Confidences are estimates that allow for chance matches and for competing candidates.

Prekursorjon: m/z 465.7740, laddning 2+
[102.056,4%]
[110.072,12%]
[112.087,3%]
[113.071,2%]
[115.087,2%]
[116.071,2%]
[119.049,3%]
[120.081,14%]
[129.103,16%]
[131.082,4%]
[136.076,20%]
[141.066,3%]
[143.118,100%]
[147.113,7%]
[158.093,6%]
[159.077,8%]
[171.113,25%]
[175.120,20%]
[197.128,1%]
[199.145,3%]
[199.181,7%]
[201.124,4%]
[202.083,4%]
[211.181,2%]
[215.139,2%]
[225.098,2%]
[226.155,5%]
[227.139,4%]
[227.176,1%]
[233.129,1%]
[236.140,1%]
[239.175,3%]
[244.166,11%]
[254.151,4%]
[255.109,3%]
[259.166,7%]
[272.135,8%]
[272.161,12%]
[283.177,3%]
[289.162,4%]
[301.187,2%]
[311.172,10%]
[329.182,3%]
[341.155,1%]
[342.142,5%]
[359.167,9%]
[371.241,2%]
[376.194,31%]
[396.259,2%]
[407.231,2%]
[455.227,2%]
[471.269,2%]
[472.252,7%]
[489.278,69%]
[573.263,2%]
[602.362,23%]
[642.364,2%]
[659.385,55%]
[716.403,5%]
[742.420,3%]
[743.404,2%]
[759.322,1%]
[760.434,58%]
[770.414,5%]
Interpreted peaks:
y1	175.12
y2	289.16
y3	376.19
y4	489.28
y5	602.36
y6	659.39
y7	760.43
b2	171.11
b3	272.16
b4	329.18
y1-NH3	158.09
y2-NH3	272.14
y3-NH3	359.17
y4-H2O	471.27
y4-NH3	472.25
y4-H2O²⁺	236.14
y6-NH3	642.36
y7-H2O	742.42
y7-NH3	743.40
b3-H2O	254.15
b4-H2O	311.17
a2	143.12
a3	244.17
a4	301.19
internal TG-CO	131.08
internal TG-H2O	141.07
internal TG	159.08
internal IT-H2O	197.13
internal IL-CO	199.18
internal LS	201.12
internal SN	202.08
internal IT	215.14
internal IL	227.18
R-NH3 immonium	112.09
Best hit: GITGILSNR
How sure: almost certain, 99%
Alternatives: -
Molecular formula: C39H71N13O13; Intensity explained: 78%; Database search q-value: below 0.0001; Measured neutral mass: 929.533 Da; Residues the ladder does not order: G1-I2

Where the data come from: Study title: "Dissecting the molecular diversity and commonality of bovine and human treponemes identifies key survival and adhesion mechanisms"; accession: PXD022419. Digest: trypsin. Analysis was carried out on Q Exactive.